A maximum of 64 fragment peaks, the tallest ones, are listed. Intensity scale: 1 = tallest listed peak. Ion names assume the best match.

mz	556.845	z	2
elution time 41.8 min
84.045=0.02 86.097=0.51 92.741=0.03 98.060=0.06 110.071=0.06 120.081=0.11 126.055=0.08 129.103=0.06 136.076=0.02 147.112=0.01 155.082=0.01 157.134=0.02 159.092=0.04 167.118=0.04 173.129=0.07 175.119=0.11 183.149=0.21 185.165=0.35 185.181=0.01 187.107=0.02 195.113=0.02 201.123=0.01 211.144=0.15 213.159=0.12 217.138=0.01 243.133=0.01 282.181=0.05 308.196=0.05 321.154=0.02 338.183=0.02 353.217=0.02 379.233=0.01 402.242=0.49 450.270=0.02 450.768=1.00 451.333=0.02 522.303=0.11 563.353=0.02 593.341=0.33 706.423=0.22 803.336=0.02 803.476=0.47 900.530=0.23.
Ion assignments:
ion	m/z
y1+	175.119
y2+	338.183
y4+	522.303
y5+	593.341
y6+	706.423
y7+	803.476
y7++	402.242
y8+	900.530
y8++	450.768
b2+	213.159
y2-NH3+	321.154
a2+	185.165
int(PP-CO)	167.118
int(LP-CO)	183.149
int(PP)	195.113
int(LP)	211.144
int(PLA)	282.181
int(LPP)	308.196
int(PLAA)	353.217
int(PPLA)	379.233
int(PPLAA)	450.270
int(PPLAAI)	563.353
immonium L/I	86.097
immonium Y	136.076
Proposed sequence: VLPPLAAIYR (almost certain)
Chemical formula: C54H89N13O12
Theoretical neutral mass: 1111.6754 Da
Intensity explained: 87%
Bond coverage: 7 of 9
Measured neutral mass: 1111.675 Da
Residues whose order the peaks leave open: V1-L2, A7-I8

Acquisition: The proteins were cleaved with trypsin. Note that the instrument was Q Exactive.